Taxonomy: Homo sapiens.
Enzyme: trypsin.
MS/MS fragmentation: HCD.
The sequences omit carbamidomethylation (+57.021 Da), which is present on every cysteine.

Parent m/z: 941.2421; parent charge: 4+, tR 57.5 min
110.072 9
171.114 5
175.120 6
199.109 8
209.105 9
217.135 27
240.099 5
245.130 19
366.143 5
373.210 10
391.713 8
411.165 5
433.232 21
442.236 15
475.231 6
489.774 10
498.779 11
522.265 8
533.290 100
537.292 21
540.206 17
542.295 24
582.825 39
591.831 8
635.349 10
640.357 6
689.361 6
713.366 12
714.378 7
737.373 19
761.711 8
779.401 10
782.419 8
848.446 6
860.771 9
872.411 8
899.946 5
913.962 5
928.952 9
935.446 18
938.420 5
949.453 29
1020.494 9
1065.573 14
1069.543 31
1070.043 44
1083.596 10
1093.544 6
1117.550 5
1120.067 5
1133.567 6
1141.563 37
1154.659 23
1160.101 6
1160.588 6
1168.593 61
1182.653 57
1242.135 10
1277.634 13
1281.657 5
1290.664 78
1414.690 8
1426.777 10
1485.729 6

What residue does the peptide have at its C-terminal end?
Residue: arginine (R).

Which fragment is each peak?
175.120  y1
537.292  y4
737.373  y6
949.453  y8
475.231  y8^2
1020.494  y9
1277.634  y12
1414.690  y13
1485.729  y14
899.946  y17^2
1069.543  y20^2
713.366  y20^3
1120.067  y21^2
1168.593  y22^2
779.401  y22^3
1242.135  y23^2
1290.664  y24^2
860.771  y24^3
522.265  b4
635.349  b5
782.419  b6
391.713  b6^2
442.236  b7^2
498.779  b8^2
542.295  b9^2
1182.653  b10
591.831  b10^2
640.357  b11^2
1426.777  b12
1281.657  y24-18^2
433.232  b7-18^2
489.774  b8-18^2
1065.573  b9-18
533.290  b9-18^2
582.825  b10-18^2
1154.659  a10
171.114  PT-28 internal
199.109  PT internal
209.105  AH internal
217.135  PF-28 internal
245.130  PF internal
110.072  H immonium
1070.043  y20^2+i

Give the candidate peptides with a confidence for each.
* MRPHIFTLSVPFPTPLEAEIAHGSLAPDAEPHQR - 99%

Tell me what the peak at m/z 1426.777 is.
m/z 1426.777 is identified as b12, representing the first 12 residues (MRPHIFTLSVPF), charge 1+.

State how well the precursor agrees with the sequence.
The deviation from the calculated m/z of 941.2360 is +6.5 ppm.